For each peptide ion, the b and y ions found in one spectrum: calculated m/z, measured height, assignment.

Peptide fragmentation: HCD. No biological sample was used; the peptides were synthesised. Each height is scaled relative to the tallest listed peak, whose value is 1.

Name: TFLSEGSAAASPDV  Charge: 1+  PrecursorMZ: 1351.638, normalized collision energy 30
249.12:0.34 [b2] 330.17:1.00 [y3] 362.21:0.27 [b3] 417.20:0.47 [y4] 578.28:0.17 [b5] 635.30:0.18 [b6] 793.37:0.24 [b8] 864.41:0.33 [b9]
935.45:0.25 [b10] 1022.48:0.19 [b11]

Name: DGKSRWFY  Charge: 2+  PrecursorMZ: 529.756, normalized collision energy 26
173.06:0.03 [b2] 182.08:0.57 [y1] 301.15:0.04 [b3] 329.15:0.11 [y2] 365.69:0.05 [b6++] 388.18:0.03 [b4] 439.22:0.49 [b7++] 443.73:0.24 [y6++]
472.24:1.00 [y7++] 515.23:0.02 [y3] 544.28:0.07 [b5] 671.33:0.07 [y4] 730.36:0.08 [b6] 758.36:0.63 [y5] 877.43:0.29 [b7] 886.46:0.03 [y6]

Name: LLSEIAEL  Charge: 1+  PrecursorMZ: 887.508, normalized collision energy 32
227.18:0.59 [b2] 261.14:0.09 [y2] 314.21:0.25 [b3] 332.18:0.10 [y3] 443.25:1.00 [b4] 445.27:0.06 [y4] 556.33:0.19 [b5] 627.37:0.13 [b6]
756.41:0.05 [b7]

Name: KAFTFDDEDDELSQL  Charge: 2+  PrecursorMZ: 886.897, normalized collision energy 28
132.10:0.05 [y1] 200.14:0.09 [b2] 260.16:0.64 [y2] 347.19:0.67 [y3] 448.26:0.19 [b4] 460.28:0.09 [y4] 535.23:0.04 [b9++] 592.74:0.25 [b10++]
595.32:0.23 [b5] 657.26:0.56 [b11++] 710.35:0.29 [b6] 713.80:0.19 [b12++] 757.32:0.27 [b13++] 825.38:0.20 [b7] 954.42:0.15 [b8] 1069.45:0.24 [b9]
1184.47:0.46 [b10] 1313.52:1.00 [b11] 1426.59:0.52 [y12] 1513.63:0.18 [b13]

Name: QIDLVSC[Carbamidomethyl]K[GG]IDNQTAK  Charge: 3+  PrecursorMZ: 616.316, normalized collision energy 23
147.11:0.09 [y1] 218.15:0.03 [y2] 242.15:0.09 [b2] 319.20:0.03 [y3] 357.18:0.03 [b3] 395.21:0.02 [y7++] 447.26:0.02 [y4] 470.26:0.02 [b4]
516.28:0.24 [y8++] 529.77:0.02 [b8++] 561.30:0.11 [y5] 596.29:0.17 [y9++] 639.81:1.00 [y10++] 656.36:0.02 [b6] 676.33:0.39 [y6] 689.34:0.72 [y11++]
745.89:0.18 [y12++] 789.41:0.25 [y7] 803.40:0.62 [y13++] 816.39:0.04 [b7] 859.94:0.05 [y14++] 1031.55:0.07 [y8] 1278.61:0.02 [y10]

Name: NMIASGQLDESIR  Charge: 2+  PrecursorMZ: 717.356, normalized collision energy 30
175.12:0.13 [y1] 246.09:0.66 [b2] 288.20:0.04 [y2] 359.17:0.46 [b3] 375.24:0.07 [y3] 430.21:0.08 [b4] 504.28:0.14 [y4] 594.81:0.03 [y11++]
619.30:0.12 [y5] 660.33:0.02 [y12++] 702.32:0.01 [b7] 732.39:0.15 [y6] 860.45:0.07 [y7] 917.47:0.29 [y8] 1004.50:0.58 [y9] 1075.54:1.00 [y10]
1188.62:0.30 [y11]

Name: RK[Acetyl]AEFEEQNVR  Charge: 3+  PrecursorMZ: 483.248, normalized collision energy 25
175.12:0.13 [y1] 258.65:0.02 [y4++] 264.15:0.08 [b4++] 274.19:0.08 [y2] 323.17:0.04 [y5++] 327.21:0.05 [b2] 337.68:0.06 [b5++] 388.23:0.25 [y3]
398.25:0.18 [b3] 402.21:0.08 [b6++] 461.22:0.05 [y7++] 466.73:0.05 [b7++] 516.29:0.50 [y4] 527.29:1.00 [b4] 587.78:0.01 [b9++] 645.33:0.65 [y5]
674.36:0.56 [b5] 774.37:0.24 [y6] 803.40:0.34 [b6] 921.44:0.03 [y7] 932.45:0.06 [b7]

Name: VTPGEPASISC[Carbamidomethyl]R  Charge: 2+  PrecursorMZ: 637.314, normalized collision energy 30
201.12:0.09 [b2] 395.70:0.13 [y7++] 422.18:0.06 [y3] 460.22:0.01 [y8++] 484.24:0.01 [b5] 535.27:0.02 [y4] 537.26:1.00 [y10++] 587.78:0.06 [y11++]
622.30:0.06 [y5] 693.33:0.03 [y6] 790.39:0.65 [y7] 919.43:0.04 [y8] 976.45:0.11 [y9] 1073.50:0.22 [y10]

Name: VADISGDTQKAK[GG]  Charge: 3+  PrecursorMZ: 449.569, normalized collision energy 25
171.11:0.69 [b2] 261.16:0.28 [y1] 286.14:0.55 [b3] 332.19:0.16 [y2] 345.20:0.09 [y5++] 399.22:0.09 [b4] 402.71:0.04 [y6++] 431.22:0.11 [y7++]
460.29:0.24 [y3] 474.74:0.61 [y8++] 531.28:0.24 [y9++] 588.35:0.19 [y4] 588.80:0.27 [y10++] 624.31:0.36 [y11++] 658.30:0.08 [b7] 689.39:0.31 [y5]
804.42:0.21 [y6] 861.44:0.47 [y7] 948.47:1.00 [y8]

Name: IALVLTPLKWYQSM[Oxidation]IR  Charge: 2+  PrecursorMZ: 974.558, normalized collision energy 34
175.12:0.10 [y1] 185.13:0.67 [b2] 288.20:0.04 [y2] 298.21:1.00 [b3] 397.28:0.56 [b4] 510.36:0.08 [b5] 522.27:0.04 [y4] 564.29:0.05 [y8++]
611.41:0.04 [b6] 650.33:0.05 [y5] 669.36:0.16 [y10++] 719.88:0.08 [y11++] 776.42:0.05 [y12++] 813.39:0.15 [y6] 825.96:0.04 [y13++] 882.50:0.04 [y14++]
999.47:0.23 [y7] 1127.57:0.10 [y8] 1135.72:0.03 [b10] 1240.65:0.04 [y9] 1337.70:0.53 [y10] 1438.75:0.19 [y11] 1551.84:0.13 [y12] 1650.90:0.04 [y13]